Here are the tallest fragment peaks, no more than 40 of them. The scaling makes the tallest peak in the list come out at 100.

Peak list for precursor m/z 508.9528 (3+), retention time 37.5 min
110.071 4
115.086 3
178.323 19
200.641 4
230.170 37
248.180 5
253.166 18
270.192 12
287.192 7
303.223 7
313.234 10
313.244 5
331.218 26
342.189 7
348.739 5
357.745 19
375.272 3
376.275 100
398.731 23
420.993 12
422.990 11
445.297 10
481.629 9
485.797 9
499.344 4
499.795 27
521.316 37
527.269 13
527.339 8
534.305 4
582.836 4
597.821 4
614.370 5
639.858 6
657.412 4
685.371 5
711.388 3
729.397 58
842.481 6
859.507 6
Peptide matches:
- (+229.16)-TPVSDLRC(+47.98)K(+229.16): highly likely
Theoretical neutral mass: 1523.8383 Da
Error: -1.1 ppm
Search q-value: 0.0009
Residues the ladder does not order: P2-V3
Peak identities:
376.275 y1
527.269 y2
342.189 y3(2+)
398.731 y4(2+)
597.821 y8(2+)
331.218 b1
527.339 b3
614.370 b4
729.397 b5
842.481 b6
499.795 b7(2+)
711.388 b5-H2O
303.223 a1
499.344 a3
270.192 internal LR
230.170 whole tag

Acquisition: The sample comes from Mus musculus. Sample conditions: strain: C57BL/6J; material: quadriceps muscle; extract: TiO2 phosphopeptide enrichment (acetyl-lysine flow-through); sex: male; mixed groups: young, aged, aged + Corylin, pooled reference. enzyme=trypsin. Data were collected on Orbitrap Fusion Lumos.